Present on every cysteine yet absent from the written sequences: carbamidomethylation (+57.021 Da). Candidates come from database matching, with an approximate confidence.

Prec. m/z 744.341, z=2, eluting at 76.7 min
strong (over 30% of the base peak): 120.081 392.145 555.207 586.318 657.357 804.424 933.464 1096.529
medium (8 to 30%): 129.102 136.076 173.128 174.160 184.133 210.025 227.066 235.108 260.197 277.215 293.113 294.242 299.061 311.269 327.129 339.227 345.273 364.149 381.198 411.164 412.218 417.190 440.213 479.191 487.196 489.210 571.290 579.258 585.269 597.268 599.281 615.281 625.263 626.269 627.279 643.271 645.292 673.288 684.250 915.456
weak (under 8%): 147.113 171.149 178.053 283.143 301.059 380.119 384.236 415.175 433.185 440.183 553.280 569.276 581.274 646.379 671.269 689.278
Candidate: [Acetyl]-SDFYEFAPNDIK, 99%
Molecular formula: C69H94N14O23 | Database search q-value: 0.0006 | Protein match: Glutathione peroxidase (GPX2, Q59WW8) | Location: 2-13 | Protein's organism: Candida albicans
Annotated peaks: [(120.081, "immonium F"), (129.102, "y1-H2O"), (136.076, "immonium Y"), (147.113, "y1"), (227.066, "b2-H2O"), (260.197, "y2"), (293.113, "internal-YE"), (327.129, "internal-PND"), (364.149, "a3"), (392.145, "b3"), (440.183, "internal-FYE"), (440.213, "internal-PNDI"), (555.207, "b4"), (586.318, "y5"), (657.357, "y6"), (684.250, "b5"), (804.424, "y7"), (915.456, "y8-H2O"), (933.464, "y8"), (1096.529, "y9")]

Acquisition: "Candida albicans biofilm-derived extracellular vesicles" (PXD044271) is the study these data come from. The sample derives from Candida albicans. Sample conditions: strain: SC5314; material: biofilm-derived extracellular vesicles; medium: RPMI 1640 with HEPES; time: 48 h biofilm growth. Enzymatic digestion was performed using trypsin. The instrument used was Q Exactive HF.